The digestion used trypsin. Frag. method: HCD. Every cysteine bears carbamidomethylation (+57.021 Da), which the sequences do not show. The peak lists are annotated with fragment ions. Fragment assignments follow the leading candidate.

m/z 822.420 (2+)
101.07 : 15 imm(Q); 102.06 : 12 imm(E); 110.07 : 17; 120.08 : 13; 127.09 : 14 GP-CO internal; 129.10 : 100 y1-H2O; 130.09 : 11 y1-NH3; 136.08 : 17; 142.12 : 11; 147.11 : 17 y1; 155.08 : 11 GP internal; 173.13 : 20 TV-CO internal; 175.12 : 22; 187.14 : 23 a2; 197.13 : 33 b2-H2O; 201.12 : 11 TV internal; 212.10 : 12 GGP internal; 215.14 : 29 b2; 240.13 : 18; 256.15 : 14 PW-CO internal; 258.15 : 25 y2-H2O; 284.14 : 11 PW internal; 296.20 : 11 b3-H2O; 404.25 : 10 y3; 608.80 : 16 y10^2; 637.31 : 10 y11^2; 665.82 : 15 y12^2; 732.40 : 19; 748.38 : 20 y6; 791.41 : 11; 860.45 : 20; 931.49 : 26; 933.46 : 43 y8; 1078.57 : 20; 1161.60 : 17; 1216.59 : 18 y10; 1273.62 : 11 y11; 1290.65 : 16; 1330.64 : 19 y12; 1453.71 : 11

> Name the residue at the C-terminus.
It is lysine (K).

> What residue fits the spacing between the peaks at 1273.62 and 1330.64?
Gap 57.02: glycine (G), residue mass 57.02.

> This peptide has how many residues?
It has 15 residues.

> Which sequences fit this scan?
LTVGGPWGQSQEKEK
Certainty: near certain

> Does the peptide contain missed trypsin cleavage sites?
1; cleavage was missed after K13.